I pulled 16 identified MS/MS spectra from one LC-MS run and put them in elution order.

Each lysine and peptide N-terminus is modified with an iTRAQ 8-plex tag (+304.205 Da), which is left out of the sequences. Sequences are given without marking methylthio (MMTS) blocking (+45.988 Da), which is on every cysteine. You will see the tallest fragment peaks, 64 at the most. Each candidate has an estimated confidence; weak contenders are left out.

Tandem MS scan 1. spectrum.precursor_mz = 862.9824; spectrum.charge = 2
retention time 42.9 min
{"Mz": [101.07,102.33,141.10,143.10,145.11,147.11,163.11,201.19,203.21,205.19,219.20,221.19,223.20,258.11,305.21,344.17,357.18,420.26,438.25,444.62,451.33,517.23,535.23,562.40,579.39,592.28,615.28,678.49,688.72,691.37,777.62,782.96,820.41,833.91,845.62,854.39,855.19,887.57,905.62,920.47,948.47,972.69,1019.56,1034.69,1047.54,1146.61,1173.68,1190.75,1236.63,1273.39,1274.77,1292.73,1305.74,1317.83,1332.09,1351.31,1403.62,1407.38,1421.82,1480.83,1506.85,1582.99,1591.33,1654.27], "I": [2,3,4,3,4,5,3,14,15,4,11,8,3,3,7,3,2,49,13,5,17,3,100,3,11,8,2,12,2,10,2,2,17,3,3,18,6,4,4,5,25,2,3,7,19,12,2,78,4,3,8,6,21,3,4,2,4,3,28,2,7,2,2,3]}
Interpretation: DN[Deamidated]GVEQVVQK
Confidence: 0.99
Modified residues: deamidation on N2; Formula: C60[13C]14H125N19[15N]2O25; Error: -3.7 ppm; Matched intensity: 65%; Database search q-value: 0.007
Peak assignments: 535.23 b2, 1190.75 y8, 420.26 b1, 948.47 b6, 1305.74 y9, 1047.54 b7, 451.33 y1, 820.41 b5, 1146.61 b8, 678.49 y3, 579.39 y2, 691.37 b4, 592.28 b3, 1274.77 b9, 1034.69 y6, 920.47 a6, 905.62 y5, 887.57 y5-H2O, 562.40 y2-NH3, 517.23 b2-H2O, 1019.56 a7, 1173.68 y8-NH3, 777.62 y4

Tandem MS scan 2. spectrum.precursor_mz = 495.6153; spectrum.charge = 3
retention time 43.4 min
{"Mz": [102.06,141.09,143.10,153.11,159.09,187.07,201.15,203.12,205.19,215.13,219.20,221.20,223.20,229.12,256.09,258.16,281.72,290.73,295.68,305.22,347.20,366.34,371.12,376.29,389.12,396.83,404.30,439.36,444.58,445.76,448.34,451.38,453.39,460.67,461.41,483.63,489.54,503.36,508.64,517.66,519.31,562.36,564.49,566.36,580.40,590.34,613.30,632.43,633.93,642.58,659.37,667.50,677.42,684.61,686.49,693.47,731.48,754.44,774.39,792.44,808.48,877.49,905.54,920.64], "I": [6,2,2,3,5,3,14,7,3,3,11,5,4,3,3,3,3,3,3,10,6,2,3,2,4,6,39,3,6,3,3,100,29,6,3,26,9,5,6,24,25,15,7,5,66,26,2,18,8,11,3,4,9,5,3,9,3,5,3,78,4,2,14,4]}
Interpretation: VN[Deamidated]ASDLEK
Confidence: 0.99
Modified residues: deamidation on N2; Formula: C50[13C]14H109N15[15N]2O22; Error: -6.9 ppm; Matched intensity: 67%; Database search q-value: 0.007
Peak assignments: 451.38 y1, 792.44 b5, 580.40 y2, 404.30 b1, 453.39 b6(2+), 590.34 b3, 483.63 y6(2+), 519.31 b2, 517.66 b7(2+), 562.36 a3 or y2-H2O, 905.54 b6, 693.47 y3, 677.42 b4, 808.48 y4, 774.39 b5-H2O, 290.73 y2(2+), 448.34 y5(2+), 659.37 b4-H2O, 376.29 a1

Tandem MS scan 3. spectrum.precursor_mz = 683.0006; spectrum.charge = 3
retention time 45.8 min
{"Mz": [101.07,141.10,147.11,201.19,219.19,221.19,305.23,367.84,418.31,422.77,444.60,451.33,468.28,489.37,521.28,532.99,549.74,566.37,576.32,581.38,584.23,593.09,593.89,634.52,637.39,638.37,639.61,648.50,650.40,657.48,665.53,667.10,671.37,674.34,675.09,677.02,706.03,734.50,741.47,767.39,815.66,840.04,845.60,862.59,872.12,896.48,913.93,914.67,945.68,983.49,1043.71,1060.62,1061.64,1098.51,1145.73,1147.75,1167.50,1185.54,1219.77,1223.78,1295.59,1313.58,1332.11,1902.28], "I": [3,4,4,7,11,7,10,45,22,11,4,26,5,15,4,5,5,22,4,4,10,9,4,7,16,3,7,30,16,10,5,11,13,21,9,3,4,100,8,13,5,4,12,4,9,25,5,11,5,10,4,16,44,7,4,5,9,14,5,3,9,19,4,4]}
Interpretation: LACEESN[Deamidated]SQPADK
Confidence: 0.99
Modified residues: deamidation on N7; Formula: C70[13C]14H139N21[15N]2O31S2; Error: -2.9 ppm; Matched intensity: 60%; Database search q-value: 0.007
Peak assignments: 734.50 y4, 367.84 y4(2+), 648.50 b9-H2O(2+), 451.33 y1, 896.48 b5, 566.37 y2, 418.31 b1, 1313.58 b9, 637.39 y3, 489.37 b2, 1185.54 b8, 767.39 b4, 584.23 b8-H2O(2+), 657.48 b9(2+), 983.49 b6, 1167.50 b8-H2O, 593.09 b8(2+), 1295.59 b9-H2O, 741.47 b11(2+), 1098.51 b7, 532.99 y7(2+), 549.74 b7(2+), 815.66 y12(2+), 576.32 y8(2+), 862.59 y5, 677.02 p-H2O(3+), 638.37 b3

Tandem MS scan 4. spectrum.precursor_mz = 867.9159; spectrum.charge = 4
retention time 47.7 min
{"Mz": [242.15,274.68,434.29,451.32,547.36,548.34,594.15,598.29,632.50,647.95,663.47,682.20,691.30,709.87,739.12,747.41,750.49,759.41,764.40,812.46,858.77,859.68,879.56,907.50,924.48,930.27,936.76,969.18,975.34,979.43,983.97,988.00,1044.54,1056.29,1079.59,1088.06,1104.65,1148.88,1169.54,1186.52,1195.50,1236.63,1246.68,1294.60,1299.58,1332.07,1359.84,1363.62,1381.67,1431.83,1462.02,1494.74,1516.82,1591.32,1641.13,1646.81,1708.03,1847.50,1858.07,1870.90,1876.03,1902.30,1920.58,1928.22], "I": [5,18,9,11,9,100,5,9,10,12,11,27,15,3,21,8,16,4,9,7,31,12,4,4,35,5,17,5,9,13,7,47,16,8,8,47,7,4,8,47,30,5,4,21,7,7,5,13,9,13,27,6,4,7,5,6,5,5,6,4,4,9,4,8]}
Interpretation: ESNEN[Deamidated]GSGDVSLQIPQREEDNDSDPK
Confidence: 0.95
Modified residues: deamidation on N5; Formula: C127[13C]14H226N40[15N]2O59; Error: -1.2 ppm; Matched intensity: 56%; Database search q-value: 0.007
Peak assignments: 548.34 y2, 988.00 y14(2+), 1088.06 y16(2+), 1186.52 y18-H2O(2+) or y18-NH3(2+), 1195.50 b9, 1294.60 b10, 274.68 y2(2+), 1044.54 y15(2+), 750.49 y4, 691.30 b11(2+) or y15-NH3(3+), 979.43 y6, 1363.62 b11-H2O, 647.95 b10(2+), 663.47 y3, 451.32 y1, 434.29 b1, 764.40 b4, 1381.67 b11, 598.29 b9(2+), 747.41 b4-NH3, 1494.74 b12, 1236.63 b20-H2O(2+), 879.56 b5

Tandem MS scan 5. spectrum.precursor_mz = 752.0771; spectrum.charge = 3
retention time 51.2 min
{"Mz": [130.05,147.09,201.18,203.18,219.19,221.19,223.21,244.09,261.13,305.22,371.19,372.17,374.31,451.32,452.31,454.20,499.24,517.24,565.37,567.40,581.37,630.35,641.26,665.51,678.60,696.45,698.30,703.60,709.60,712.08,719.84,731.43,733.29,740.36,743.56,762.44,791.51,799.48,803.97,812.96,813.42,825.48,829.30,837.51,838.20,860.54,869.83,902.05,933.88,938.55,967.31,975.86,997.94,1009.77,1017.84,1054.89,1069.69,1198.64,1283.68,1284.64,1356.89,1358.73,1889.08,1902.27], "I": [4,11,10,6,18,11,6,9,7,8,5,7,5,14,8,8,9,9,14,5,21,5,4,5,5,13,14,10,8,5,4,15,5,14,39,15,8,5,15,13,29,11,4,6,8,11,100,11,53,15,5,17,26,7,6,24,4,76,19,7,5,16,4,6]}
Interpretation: FEPLGKDQTIQQNQ
Confidence: 0.99
Modified residues: only the fixed ones; Formula: C85[13C]14H160N26[15N]2O31; Error: -5.3 ppm; Matched intensity: 49%; Protein: Coilin (COIL_1, A0A438J5Y2); Taxon: Vitis vinifera
Peak assignments: 869.83 b10(2+), 933.88 b11(2+), 813.42 b9(2+), 997.94 b12(2+), 1054.89 b13(2+), 581.37 b2, 731.43 y6, 762.44 b8(2+), 803.97 b9-H2O(2+), 698.30 b7(2+), 902.05 y13(2+), 147.09 y1, 860.54 b10-H2O(2+), 499.24 y4-H2O, 517.24 y4, 244.09 y2-NH3, 791.51 b4, 372.17 y3-NH3, 261.13 y2, 837.51 y12(2+), 630.35 y5, 371.19 y3-H2O, 678.60 b3, 641.26 b6(2+), 130.05 y1-NH3

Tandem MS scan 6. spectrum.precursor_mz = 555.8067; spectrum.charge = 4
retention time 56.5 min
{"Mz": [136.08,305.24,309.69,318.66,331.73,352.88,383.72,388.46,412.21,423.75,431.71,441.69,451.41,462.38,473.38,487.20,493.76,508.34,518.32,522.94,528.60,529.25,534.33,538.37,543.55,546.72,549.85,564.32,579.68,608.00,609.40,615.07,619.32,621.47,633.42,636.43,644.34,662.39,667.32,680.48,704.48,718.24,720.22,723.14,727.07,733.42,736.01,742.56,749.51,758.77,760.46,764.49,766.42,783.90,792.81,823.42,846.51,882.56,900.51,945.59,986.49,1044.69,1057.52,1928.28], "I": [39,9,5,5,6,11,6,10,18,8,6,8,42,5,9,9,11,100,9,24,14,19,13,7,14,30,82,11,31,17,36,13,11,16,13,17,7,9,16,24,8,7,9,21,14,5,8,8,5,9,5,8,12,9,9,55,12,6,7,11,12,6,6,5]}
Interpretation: SAAVAASETGSSFLQGK as its M+1 isotope
Confidence: 0.99
Modified residues: only the fixed ones; Formula: C82[13C]14H159N25[15N]2O32; Matched intensity: 37%
Peak assignments: 508.34 y2, 451.41 y1, 546.72 b9(2+), 723.14 y11(2+), 636.43 y3, 727.07 b13-H2O(2+), 633.42 b4, 615.07 y9(2+), 534.33 b3, 564.32 y8(2+), 352.88 b5(2+), 388.46 b6(2+), 783.90 b14-H2O(2+) or b14-NH3(2+), 662.39 b12(2+), 758.77 y12(2+), 792.81 b14(2+), 487.20 b8-H2O(2+), 736.01 b13(2+), 704.48 b5, 431.71 b7(2+), 318.66 y3(2+), 749.51 y4

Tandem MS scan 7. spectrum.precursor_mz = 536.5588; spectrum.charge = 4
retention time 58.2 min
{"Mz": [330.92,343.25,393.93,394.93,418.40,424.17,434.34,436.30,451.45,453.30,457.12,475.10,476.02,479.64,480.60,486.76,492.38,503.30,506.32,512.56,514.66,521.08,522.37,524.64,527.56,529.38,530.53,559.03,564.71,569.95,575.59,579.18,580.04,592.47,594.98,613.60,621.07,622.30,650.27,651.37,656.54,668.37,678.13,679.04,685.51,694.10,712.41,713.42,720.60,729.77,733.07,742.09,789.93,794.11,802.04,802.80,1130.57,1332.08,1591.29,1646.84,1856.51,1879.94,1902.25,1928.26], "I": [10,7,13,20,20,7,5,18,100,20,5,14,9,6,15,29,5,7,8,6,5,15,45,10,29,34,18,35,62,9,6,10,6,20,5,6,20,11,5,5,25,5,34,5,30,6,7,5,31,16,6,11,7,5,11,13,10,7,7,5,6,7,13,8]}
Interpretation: INQQNPMLITYAK as its M+1 isotope
Confidence: 0.99
Modified residues: only the fixed ones; Formula: C82[13C]14H160N24[15N]2O26S; Matched intensity: 41%
Peak assignments: 451.45 y1, 522.37 y2, 678.13 y9(2+), 720.60 b10-H2O(2+), 685.51 y3, 621.07 y8(2+), 418.40 b1, 394.93 b4(2+), 729.77 b10(2+), 393.93 y4(2+), 802.04 b11-H2O(2+), 742.09 y10(2+), 330.92 b3(2+), 1130.57 b7, 343.25 y3(2+), 733.07 y10-H2O(2+), 613.60 b8-H2O(2+), 434.34 y1-NH3

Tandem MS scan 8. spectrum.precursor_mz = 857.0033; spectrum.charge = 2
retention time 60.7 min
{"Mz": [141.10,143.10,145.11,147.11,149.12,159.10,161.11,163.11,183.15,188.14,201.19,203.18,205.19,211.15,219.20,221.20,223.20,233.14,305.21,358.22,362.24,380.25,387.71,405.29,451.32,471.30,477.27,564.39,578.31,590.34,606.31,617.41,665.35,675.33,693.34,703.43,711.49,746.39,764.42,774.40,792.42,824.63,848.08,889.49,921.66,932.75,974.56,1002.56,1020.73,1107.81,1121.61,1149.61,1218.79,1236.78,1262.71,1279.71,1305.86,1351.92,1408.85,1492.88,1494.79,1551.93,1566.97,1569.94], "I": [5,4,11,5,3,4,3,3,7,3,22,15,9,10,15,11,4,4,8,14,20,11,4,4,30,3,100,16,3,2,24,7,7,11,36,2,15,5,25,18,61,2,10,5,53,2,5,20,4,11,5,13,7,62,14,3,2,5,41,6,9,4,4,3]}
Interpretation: GN[Deamidated]ESVPLFLK
Confidence: 0.99
Modified residues: deamidation on N2; Formula: C65[13C]14H129N17[15N]2O22; Error: -2.9 ppm; Matched intensity: 68%; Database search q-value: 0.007
Peak assignments: 477.27 b2, 1236.78 y8, 792.42 b5, 921.66 y5, 693.34 b4, 451.32 y1, 764.42 a5, 606.31 b3, 362.24 b1, 1002.56 b7, 774.40 b5-H2O, 564.39 y2, 711.49 y3, 1262.71 b9, 1149.61 b8, 675.33 b4-H2O, 1107.81 y7, 848.08 p-H2O(2+), 665.35 a4, 1218.79 y8-H2O, 974.56 a7, 889.49 b6, 1351.92 y9, 1121.61 a8, 1020.73 y6, 578.31 a3, 824.63 y4

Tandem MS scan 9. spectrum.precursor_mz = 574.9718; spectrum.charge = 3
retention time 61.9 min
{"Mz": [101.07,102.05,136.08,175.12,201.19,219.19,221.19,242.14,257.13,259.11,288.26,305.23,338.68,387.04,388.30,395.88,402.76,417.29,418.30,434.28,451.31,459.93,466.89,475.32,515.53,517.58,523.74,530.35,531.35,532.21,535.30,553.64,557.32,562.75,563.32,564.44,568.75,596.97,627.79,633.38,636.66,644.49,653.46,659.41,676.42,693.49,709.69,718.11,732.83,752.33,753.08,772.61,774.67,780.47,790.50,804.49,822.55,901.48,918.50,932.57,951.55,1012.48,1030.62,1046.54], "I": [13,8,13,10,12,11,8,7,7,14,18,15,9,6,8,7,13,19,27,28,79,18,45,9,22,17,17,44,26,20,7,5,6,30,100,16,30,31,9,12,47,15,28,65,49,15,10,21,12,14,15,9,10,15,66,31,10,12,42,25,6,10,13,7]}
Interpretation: EELQQMEIELR as its M+1 isotope
Confidence: 0.99
Modified residues: only the fixed ones; Formula: C66[13C]7H124N19[15N]O25S; Matched intensity: 55%
Peak assignments: 563.32 b2, 790.50 y6, 659.41 y5, 676.42 b3, 466.89 b5(2+), 530.35 y4, 918.50 y7, 596.97 b7(2+), 804.49 b4, 568.75 p-H2O(3+), 653.46 b8(2+), 434.28 b1, 932.57 b5, 718.11 b9(2+), 417.29 y3, 459.93 y7(2+), 288.26 y2, 564.44 b2 isotope, 644.49 b8-H2O(2+), 901.48 y7-NH3, 175.12 y1, 774.67 b10(2+), 395.88 y6(2+), 1046.54 y8, 535.30 a2

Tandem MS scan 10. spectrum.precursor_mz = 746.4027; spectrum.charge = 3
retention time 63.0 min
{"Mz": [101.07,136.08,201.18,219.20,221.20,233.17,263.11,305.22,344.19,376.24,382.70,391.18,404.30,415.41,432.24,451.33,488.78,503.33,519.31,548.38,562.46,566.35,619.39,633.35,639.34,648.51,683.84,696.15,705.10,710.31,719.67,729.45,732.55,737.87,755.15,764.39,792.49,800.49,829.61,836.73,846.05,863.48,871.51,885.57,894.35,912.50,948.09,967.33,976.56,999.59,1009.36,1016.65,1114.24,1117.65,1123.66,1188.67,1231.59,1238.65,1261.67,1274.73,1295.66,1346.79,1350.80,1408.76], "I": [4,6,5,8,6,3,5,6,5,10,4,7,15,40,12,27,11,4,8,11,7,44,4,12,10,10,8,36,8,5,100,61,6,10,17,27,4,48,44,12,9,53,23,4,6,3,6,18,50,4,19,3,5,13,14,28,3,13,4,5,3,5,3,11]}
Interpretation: VN[Deamidated]NMVLFDQAAYDK
Confidence: 0.85
Alternatives: VNN[Deamidated]MVLFDQAAYDK (confidence 0.05)
Modified residues: deamidation on N2; Formula: C86[13C]14H157N23[15N]2O30S; Error: +9.1 ppm; Matched intensity: 63%; Protein: 40S ribosomal protein S25 (VitviT2T_003328, A0ABY9BM25); Taxon: Vitis vinifera
Peak assignments under the best match: 719.67 b10(2+), 729.45 y3, 863.48 b5, 976.56 b6, 800.49 y4, 566.35 y2, 764.39 b4, 451.33 y1, 871.51 y5, 755.15 b11(2+), 404.30 b1, 1123.66 b7, 1238.65 b8, 633.35 b3, 836.73 b12(2+), 432.24 b5(2+), 488.78 b6(2+), 548.38 y2-H2O, 737.87 y10(2+), 376.24 a1, 519.31 b2, 683.84 b9(2+), 562.46 b7(2+), 136.08 immonium Y, 710.31 b10-H2O(2+), 1261.67 y8, 382.70 b4(2+), 999.59 y6

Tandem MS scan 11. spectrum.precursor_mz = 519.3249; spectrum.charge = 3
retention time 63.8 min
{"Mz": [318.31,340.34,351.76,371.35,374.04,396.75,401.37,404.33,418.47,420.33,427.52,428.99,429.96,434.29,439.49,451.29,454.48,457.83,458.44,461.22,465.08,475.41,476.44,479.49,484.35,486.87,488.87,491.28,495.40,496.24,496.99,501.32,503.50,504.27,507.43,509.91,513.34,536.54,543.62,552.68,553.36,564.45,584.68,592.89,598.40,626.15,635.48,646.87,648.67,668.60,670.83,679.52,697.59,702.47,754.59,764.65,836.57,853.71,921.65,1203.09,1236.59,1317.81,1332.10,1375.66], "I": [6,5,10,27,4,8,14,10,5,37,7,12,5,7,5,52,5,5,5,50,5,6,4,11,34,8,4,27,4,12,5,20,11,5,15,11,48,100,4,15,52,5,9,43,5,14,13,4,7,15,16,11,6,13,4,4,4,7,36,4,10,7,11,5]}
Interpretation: ANLVVGNVLPVR as its M+1 isotope
Confidence: 0.90
Modified residues: only the fixed ones; Formula: C63[13C]7H123N20[15N]O18; Matched intensity: 35%
Peak assignments: 536.54 b8(2+), 513.34 p-H2O(3+), 592.89 b9(2+), 484.35 y4, 371.35 y3, 401.37 b5(2+), 702.47 b4, 351.76 b4(2+), 486.87 b7(2+), 427.52 y8(2+), 853.71 y8, 697.59 y6, 754.59 y7, 836.57 y8-NH3

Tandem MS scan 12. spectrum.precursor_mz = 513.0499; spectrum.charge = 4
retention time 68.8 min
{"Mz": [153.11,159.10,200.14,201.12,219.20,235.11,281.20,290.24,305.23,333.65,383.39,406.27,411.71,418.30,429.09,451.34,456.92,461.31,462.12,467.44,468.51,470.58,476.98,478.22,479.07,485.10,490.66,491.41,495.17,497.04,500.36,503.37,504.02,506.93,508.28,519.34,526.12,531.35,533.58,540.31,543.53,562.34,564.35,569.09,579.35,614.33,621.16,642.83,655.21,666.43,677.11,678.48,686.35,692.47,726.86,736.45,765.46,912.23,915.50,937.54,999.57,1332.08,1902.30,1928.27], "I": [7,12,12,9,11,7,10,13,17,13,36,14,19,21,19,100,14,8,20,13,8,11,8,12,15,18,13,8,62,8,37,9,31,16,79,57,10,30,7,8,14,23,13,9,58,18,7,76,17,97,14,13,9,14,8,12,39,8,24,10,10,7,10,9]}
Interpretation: TLFVGN[Deamidated]LSFSVQK
Confidence: 0.90
Modified residues: deamidation on N6; Formula: C81[13C]14H153N21[15N]2O26; Error: -3.0 ppm; Matched intensity: 56%
Peak assignments: 451.34 y1, 666.43 b3, 508.28 p-H2O(4+), 642.83 y9(2+) or b9(2+), 579.35 y2, 519.34 b2, 765.46 y4 or b4, 500.36 y6(2+), 383.39 y4(2+) or b4(2+), 562.34 y2-NH3, 411.71 b5(2+), 614.33 y8(2+), 692.47 y10(2+), 456.92 y5(2+), 406.27 b1, 290.24 y2(2+), 678.48 y3, 999.57 y6, 526.12 b7(2+), 937.54 b6, 686.35 b10(2+), 726.86 b11-H2O(2+)

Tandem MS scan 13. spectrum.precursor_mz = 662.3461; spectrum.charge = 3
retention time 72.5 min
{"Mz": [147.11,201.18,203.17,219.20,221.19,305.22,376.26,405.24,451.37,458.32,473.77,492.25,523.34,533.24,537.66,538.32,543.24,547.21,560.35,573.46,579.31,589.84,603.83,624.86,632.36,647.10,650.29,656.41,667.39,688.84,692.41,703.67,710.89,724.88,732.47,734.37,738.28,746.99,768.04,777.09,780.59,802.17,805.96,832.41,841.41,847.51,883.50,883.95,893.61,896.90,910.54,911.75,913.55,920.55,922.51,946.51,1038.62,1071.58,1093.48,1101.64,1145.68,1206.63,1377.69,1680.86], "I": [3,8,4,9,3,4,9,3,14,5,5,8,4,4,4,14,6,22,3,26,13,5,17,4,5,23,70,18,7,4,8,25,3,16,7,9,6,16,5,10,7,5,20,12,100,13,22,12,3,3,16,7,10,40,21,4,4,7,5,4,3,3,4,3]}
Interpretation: GADGEIVQAFLSSTER as its M+1 isotope
Confidence: 0.90
Modified residues: only the fixed ones; Formula: C78[13C]7H138N23[15N]O30; Matched intensity: 41%
Peak assignments: 841.41 b14(2+), 573.46 b9(2+), 703.67 b11(2+), 647.10 b10(2+), 656.41 p-H2O(3+), 910.54 y8, 746.99 b12(2+), 579.31 y5, 847.51 b6, 832.41 b14-H2O(2+) or b14-NH3(2+), 734.37 b5, 692.41 y6, 492.25 y4, 203.17 y3(2+), 946.51 b7, 1038.62 y9, 1145.68 b9, 1680.86 b14, 560.35 y10-H2O(2+)

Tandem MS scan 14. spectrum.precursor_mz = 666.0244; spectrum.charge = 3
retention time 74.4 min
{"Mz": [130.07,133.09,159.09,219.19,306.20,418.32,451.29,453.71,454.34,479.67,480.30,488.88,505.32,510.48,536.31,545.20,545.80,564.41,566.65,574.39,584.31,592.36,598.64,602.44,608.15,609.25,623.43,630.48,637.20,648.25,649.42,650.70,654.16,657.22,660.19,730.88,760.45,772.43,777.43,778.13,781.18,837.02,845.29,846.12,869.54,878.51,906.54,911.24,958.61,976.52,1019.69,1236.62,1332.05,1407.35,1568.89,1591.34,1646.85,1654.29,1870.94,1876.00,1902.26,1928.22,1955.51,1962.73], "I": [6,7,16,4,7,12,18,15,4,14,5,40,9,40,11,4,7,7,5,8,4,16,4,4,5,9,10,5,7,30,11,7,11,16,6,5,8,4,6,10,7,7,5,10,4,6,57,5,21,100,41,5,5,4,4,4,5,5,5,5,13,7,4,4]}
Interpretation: LSSWQIPTELTEMR as its M+1 isotope
Confidence: 0.99
Modified residues: only the fixed ones; Formula: C81[13C]7H143N22[15N]O27S; Matched intensity: 56%
Peak assignments: 976.52 y8, 906.54 b5, 1019.69 b6, 488.88 y8(2+), 510.48 b6(2+), 592.36 b3, 159.09 immonium W, 453.71 b5(2+), 479.67 y8-H2O(2+), 418.32 b1, 536.31 y4, 609.25 y10(2+) or b8(2+), 505.32 b2, 574.39 b3-H2O, 564.41 a3, 306.20 y2, 878.51 a5, 911.24 b13(2+), 545.20 y9(2+)

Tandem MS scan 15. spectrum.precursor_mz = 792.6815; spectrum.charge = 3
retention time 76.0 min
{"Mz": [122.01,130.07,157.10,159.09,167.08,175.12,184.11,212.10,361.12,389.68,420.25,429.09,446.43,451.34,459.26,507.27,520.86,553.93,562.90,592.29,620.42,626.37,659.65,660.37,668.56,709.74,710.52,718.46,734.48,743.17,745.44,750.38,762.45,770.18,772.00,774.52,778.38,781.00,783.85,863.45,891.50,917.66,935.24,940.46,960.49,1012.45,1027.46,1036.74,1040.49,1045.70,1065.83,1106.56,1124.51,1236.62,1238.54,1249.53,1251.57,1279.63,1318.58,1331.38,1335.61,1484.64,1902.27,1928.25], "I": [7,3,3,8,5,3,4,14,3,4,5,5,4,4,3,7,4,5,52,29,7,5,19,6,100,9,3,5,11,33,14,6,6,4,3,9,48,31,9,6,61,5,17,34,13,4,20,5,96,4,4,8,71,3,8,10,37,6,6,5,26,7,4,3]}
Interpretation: DGDWLCPNPSCGNLNFAR as its M+1 isotope
Confidence: 0.99
Modified residues: only the fixed ones; Formula: C93[13C]7H151N28[15N]O30S4; Matched intensity: 81%
Peak assignments: 668.56 y12(2+), 1040.49 b6, 1124.51 y10, 891.50 b5, 562.90 y10(2+), 778.38 b4, 1251.57 b8, 940.46 y8, 743.17 y13(2+), 592.29 b3, 1335.61 y12, 1027.46 y9, 659.65 y12-H2O(2+) or y12-NH3(2+), 935.24 b14(2+), 734.48 y6, 783.85 b11-H2O(2+), 774.52 y7-NH3, 709.74 b10-H2O(2+) or b10-NH3(2+), 159.09 immonium W, 1106.56 y10-H2O, 1238.54 y11, 507.27 y4, 620.42 y5, 1484.64 y13, 1318.58 y12-NH3, 863.45 a5, 750.38 a4, 420.25 b1, 718.46 b10(2+), 553.93 y10-H2O(2+), 389.68 b4(2+), 1012.45 a6, 459.26 b2-H2O, 175.12 y1, 157.10 y1-H2O

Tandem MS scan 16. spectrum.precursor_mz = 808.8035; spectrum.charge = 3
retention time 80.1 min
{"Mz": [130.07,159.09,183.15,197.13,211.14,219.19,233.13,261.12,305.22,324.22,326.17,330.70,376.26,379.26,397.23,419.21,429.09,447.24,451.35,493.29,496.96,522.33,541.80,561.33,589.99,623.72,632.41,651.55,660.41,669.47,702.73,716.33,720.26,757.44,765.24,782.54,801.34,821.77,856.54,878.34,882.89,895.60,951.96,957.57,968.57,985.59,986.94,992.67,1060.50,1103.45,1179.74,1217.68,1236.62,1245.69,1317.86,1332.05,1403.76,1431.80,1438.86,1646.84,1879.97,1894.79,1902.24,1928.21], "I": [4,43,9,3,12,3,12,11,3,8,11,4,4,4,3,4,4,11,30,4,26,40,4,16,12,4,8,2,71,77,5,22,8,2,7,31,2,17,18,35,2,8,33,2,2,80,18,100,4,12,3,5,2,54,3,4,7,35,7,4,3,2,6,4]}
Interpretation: AANVPVEPYWPLLFAK as its M+1 isotope
Confidence: 0.99
Modified residues: only the fixed ones; Formula: C104[13C]14H179N25[15N]2O27; Matched intensity: 84%
Peak assignments: 992.67 y6, 985.59 b7, 669.47 y3, 660.41 b4, 1245.69 b9, 159.09 immonium W, 522.33 y2, 1431.80 b10, 878.34 b13(2+), 951.96 b14(2+), 782.54 y4, 451.35 y1, 496.96 y6(2+), 716.33 b10(2+), 856.54 b6, 986.94 b15(2+), 821.77 b12(2+), 561.33 b3, 589.99 y7(2+), 447.24 b2, 720.26 y9(2+), 632.41 a4, 895.60 y5, 1438.86 y9, 1902.24 b14, 541.80 b8(2+), 376.26 b1, 493.29 b7(2+), 330.70 b4(2+), 379.26 b5(2+), 957.57 a7, 757.44 b5, 968.57 b7-NH3

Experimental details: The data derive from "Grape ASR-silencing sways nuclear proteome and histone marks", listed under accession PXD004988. organism=Vitis vinifera. Nuclei isolated; sequential NaCl, H2SO4 and SDS nuclear protein extraction; trypsin digestion; iTRAQ 8-plex labelling; SCX fractionation into 8 master fractions; nano-LC C18 on LTQ-Orbitrap Velos with CID and HCD data-dependent acquisition. Experimental condition: strain: 41B embryogenic cell line; material: nuclei of embryogenic suspension cells; medium: half-strength MS medium with glycerol, maltose and naphthoxyacetic acid; extract: NaCl fraction (nucleosolic proteins); itraq mix: wild type (4 channels) and VvMSA-RNAi (4 channels). Digestion enzyme: trypsin. Mass spectrometer: LTQ Orbitrap Velos. Expect fragment mass errors of up to 0.5 m/z.